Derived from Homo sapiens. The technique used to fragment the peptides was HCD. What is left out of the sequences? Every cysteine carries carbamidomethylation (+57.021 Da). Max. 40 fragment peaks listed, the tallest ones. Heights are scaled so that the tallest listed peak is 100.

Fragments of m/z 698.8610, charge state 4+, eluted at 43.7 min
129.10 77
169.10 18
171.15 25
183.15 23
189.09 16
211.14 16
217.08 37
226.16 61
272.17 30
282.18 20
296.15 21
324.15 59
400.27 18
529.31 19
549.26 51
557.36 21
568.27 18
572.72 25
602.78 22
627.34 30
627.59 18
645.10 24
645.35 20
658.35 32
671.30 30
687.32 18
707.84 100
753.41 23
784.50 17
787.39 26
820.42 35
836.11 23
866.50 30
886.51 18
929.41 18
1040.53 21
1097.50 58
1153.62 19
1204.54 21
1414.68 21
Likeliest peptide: SEAPLKEDGLLPKPLSSGGEEEEKPR
Confidence: 0.90
Matched intensity: 37% | Cleavages seen: 10 of 25 | Protein match: Cell cycle and apoptosis regulator protein 2 (CCAR2, Q8N163) | Position in protein: 611-636 | Order not fixed by the main ion series: S1-E2, A3-L10, P12-K13, P14-L15, S16-E20, P25-R26
What each peak is: 189.09: a2; 217.08: b2; 272.17: y2; 282.18: int(APL); 400.27: y3; 529.31: y4; 602.78: y11^2; 658.35: y5; 707.84: y13^2; 787.39: y6; 820.42: y15^2; 1040.53: b10; 1153.62: b11; 1204.54: y11; 1414.68: y13